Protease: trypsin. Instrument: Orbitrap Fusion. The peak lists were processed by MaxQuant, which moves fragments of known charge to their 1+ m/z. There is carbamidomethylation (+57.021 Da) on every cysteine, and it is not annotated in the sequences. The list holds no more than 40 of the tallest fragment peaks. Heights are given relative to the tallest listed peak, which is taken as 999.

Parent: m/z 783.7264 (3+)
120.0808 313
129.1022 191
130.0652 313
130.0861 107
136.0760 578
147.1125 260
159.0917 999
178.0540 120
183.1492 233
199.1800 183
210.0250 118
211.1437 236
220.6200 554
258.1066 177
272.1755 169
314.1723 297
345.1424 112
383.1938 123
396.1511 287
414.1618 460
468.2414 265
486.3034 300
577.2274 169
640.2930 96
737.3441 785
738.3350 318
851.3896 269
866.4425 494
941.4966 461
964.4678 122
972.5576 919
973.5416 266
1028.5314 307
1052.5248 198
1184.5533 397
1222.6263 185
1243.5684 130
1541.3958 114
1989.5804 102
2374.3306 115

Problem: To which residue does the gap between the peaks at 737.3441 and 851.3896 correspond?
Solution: With a residue mass of 114.0429, asparagine (N) matches the gap of 114.0455.

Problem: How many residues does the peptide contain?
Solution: Peptide length = 21 residues.

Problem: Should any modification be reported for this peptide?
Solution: Yep: deamidation on N17.

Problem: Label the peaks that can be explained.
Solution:
147.1125 y1
468.2414 y4
640.2930 y6
737.3441 y7
851.3896 y8
964.4678 y9
1184.5533 y11
866.4425 b8
1052.5248 b9
1222.6263 b11
129.1022 y1-H2O
130.0861 y1-NH3
136.0760 imm(Y)
159.0917 imm(W)

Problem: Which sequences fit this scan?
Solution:
1) QRPGQGLEWIGYINPGN(+0.98)GYTK (fairly high, 95%)

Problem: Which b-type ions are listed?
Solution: b8, b9 and b11.